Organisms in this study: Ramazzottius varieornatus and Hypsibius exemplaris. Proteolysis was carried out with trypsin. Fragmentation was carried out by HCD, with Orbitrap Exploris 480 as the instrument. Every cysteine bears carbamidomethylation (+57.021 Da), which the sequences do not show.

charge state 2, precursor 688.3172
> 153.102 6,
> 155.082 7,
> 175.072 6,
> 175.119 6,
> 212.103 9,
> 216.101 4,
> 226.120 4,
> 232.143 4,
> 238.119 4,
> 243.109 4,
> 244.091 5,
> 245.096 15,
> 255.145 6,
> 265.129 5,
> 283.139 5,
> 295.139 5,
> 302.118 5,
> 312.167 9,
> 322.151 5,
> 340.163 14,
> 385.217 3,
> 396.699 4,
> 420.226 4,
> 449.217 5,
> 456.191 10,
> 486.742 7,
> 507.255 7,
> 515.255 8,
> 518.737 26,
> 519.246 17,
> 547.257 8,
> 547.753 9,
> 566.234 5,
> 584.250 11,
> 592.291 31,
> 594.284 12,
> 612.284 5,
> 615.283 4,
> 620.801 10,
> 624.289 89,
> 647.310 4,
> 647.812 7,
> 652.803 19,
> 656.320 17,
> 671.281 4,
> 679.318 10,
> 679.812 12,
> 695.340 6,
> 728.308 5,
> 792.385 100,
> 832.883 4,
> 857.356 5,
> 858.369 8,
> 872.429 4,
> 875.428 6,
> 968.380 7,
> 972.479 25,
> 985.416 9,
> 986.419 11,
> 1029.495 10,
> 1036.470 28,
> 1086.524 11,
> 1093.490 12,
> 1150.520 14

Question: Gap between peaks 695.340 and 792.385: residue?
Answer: Delta = 97.045; match: proline (P) (residue mass 97.053).

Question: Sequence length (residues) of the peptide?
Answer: Length: 15 residues.

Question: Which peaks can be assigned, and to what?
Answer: y1 +R 175.119; y4 +SAS 420.226; y5 +S 507.255; y6 +S 594.284; y7 +T 695.340; y8 +P 792.385; y8(2+) 396.699; y10 +PM[Oxidation] 1036.470; y10(2+) 518.737; y11 +G 1093.490; y11(2+) 547.257; y12 +G 1150.520; y13(2+) +P 624.289; y14(2+) +G 652.803; b3 +AGP 226.120; b4 +G 283.139; b5 +G 340.163; b7 +PM[Oxidation] 584.250; y9-64 875.428; y10-64 972.479; y10-64(2+) 486.742; y11-64 1029.495; y11-64(2+) 515.255; y12-64 1086.524; y13-64(2+) 592.291; y13-18(2+) 615.283; y14-64(2+) 620.801; b4-18 265.129; b5-18 322.151; b7-18 566.234; a4 255.145; a5 312.167; precursor-64(2+) 656.320; precursor-18(2+) 679.318; precursor-17(2+) 679.812; int. GP 155.082; int. SS 175.072; int. GPG 212.103; int. PM[Oxidation] 245.096; int. GPM[Oxidation] 302.118; int. PGGPM[Oxidation] 456.191

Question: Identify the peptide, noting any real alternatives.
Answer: AGPGGPM[Oxidation]PTSSSASR
Conf.: confident
Competing matches: none

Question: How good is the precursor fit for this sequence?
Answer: The error is +0.1 ppm, given a calculated m/z of 688.3172.

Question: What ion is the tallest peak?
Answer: m/z 792.385 is due to y8, that is, the last 8 residues (PTSSSASR), charge 1+.

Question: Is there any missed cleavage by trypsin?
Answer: Missed cleavages: none.

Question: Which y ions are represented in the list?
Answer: y1, y4, y5, y6, y7, y8, y10, y11, y12, y13 and y14.